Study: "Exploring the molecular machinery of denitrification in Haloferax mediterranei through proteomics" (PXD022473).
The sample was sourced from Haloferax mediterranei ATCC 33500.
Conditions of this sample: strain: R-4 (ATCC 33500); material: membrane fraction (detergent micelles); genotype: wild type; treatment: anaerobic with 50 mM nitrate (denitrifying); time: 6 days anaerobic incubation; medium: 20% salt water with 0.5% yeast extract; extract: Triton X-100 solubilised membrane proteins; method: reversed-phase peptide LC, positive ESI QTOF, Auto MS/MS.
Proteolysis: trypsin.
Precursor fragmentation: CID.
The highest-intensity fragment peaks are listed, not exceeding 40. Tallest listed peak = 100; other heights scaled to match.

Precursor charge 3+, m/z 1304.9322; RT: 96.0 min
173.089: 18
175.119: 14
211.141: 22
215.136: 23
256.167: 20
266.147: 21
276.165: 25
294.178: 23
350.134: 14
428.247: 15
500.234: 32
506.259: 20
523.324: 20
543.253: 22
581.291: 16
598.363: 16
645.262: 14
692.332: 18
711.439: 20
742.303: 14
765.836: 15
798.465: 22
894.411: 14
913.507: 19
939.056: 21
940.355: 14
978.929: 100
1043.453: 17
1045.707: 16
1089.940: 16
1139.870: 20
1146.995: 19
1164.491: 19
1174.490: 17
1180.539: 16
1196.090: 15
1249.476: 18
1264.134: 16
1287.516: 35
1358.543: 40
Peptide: ATLAALGLSDGDQSGEVELEPSVESVAYDDSDWTETR
ID confidence: good
Mods: none; Elemental formula: C165H254N42O68; Matched intensity: 56%; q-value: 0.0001; Stretches of unproven order: A1-A5, L6-G7, G11-V17, E18-L19, P21-V26, Y28-D30, S31-D32, T34-E35
Fragment assignments:
175.12,y1
256.17,internal-LAA
276.17,y2
350.13,internal-AYD
428.25,b5
500.23,internal-PSVES
506.26,y4
523.32,b6-H2O
598.36,b7
692.33,y5
711.44,b8
798.47,b9
894.41,y7
913.51,b10
978.93,y17^2
1043.45,y18^2
1164.49,y20^2
1287.52,y10
1358.54,y11